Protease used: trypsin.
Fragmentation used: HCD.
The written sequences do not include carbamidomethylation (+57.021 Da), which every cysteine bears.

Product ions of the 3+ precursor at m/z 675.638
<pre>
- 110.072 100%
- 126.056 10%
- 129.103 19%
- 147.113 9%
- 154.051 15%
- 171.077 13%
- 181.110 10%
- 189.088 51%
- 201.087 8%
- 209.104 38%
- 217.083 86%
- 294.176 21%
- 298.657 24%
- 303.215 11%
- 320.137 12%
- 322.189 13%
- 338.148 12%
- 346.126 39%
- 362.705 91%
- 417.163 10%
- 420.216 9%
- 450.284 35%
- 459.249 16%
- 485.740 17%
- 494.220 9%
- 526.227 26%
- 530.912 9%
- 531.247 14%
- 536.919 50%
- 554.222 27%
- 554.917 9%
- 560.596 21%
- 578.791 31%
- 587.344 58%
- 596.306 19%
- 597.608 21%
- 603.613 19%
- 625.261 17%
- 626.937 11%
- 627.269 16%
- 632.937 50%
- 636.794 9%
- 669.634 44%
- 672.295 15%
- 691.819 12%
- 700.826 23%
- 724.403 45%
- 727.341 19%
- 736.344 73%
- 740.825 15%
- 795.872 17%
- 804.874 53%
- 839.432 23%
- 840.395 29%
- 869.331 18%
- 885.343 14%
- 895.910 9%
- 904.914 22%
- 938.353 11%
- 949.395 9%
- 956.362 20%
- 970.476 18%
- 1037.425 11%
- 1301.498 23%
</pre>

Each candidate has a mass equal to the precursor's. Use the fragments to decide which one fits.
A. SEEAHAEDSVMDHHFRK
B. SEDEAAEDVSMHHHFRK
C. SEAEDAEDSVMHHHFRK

A. Matched b and y ions stand at 25 for A, 10 for B and 12 for C.

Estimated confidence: high
Annotation:
y1 147.113
y2 303.215
y3 450.284
y4 587.344
y4(2+) 294.176
y5 724.403
y5(2+) 362.705
y6 839.432
y6(2+) 420.216
y7 970.476
y7(2+) 485.740
y9(2+) 578.791
y11(2+) 700.826
y12(2+) 736.344
y13(2+) 804.874
y14(2+) 840.395
y14(3+) 560.596
y15(2+) 904.914
y15(3+) 603.613
b2 217.083
b3 346.126
b4 417.163
b5 554.222
b6 625.261
b8 869.331
b9 956.362
b12 1301.498
y1-H2O 129.103
y11-H2O(2+) 691.819
y12-H2O(2+) 727.341
y13-H2O(2+) 795.872
y15-H2O(2+) 895.910
b9-H2O 938.353
b10-H2O 1037.425
a2 189.088
a5 526.227
precursor-H2O(3+) 669.634
AH-CO internal 181.110
EA internal 201.087
AH internal 209.104
EAH-H2O internal 320.137
EAH internal 338.148
Imm-H 110.072